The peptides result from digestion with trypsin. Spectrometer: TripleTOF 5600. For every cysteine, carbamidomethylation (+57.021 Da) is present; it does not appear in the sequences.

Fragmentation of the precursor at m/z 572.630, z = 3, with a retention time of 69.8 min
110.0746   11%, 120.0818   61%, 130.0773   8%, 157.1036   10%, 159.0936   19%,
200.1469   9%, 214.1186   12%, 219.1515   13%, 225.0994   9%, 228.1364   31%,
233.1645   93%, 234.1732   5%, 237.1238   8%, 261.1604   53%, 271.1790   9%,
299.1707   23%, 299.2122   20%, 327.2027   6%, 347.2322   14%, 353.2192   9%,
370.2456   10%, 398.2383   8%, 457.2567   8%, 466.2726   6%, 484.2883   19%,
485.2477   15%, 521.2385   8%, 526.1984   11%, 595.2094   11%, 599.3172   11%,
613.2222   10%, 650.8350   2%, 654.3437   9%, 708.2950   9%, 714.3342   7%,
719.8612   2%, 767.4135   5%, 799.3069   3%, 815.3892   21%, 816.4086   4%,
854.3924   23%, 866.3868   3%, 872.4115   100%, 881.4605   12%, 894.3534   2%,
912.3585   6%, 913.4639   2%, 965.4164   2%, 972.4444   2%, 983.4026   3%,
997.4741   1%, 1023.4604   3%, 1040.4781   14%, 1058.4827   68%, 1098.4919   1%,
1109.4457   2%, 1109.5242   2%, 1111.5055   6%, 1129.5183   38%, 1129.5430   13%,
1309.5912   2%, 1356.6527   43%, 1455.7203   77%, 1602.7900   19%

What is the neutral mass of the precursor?
1714.868 Da, which is the difference m/z − 1.00728 multiplied by 3.

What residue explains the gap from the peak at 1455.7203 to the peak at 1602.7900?
Between the peaks lies a gap of 147.0697, matching phenylalanine (F), for which the residue mass is 147.0684.

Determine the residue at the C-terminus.
Lysine, symbol K.

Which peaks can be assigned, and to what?
347.2322 is y3, 484.2883 is y4, 599.3172 is y5, 714.3342 is y6, 815.3892 is y7, 872.4115 is y8, 1058.4827 is y9, 1129.5183 is y10, 1356.6527 is y13, 1455.7203 is y14, 1602.7900 is y15, 261.1604 is b2, 466.2726 is y4-H2O, 854.3924 is y8-H2O, 1040.4781 is y9-H2O, 521.2385 is y9-NH3²⁺, 1111.5055 is y10-H2O, 719.8612 is y14-NH3²⁺, 233.1645 is a2, 214.1186 is internal VGG, 225.0994 is internal HS, 228.1364 is internal GGL, 299.1707 is internal GGLA, 327.2027 is internal VGGL, 120.0818 is imm(F), 159.0936 is imm(W)

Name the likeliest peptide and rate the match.
LFVGGLAWGTDDHSLK
Conf.: secure
Not ruled out: -

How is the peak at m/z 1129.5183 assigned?
m/z 1129.5183 is due to y10, that is, the last 10 residues (AWGTDDHSLK), charge 1+.

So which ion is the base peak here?
Ion y8 is the peak at m/z 872.4115: the last 8 residues (GTDDHSLK), charge 1+.

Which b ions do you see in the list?
b2.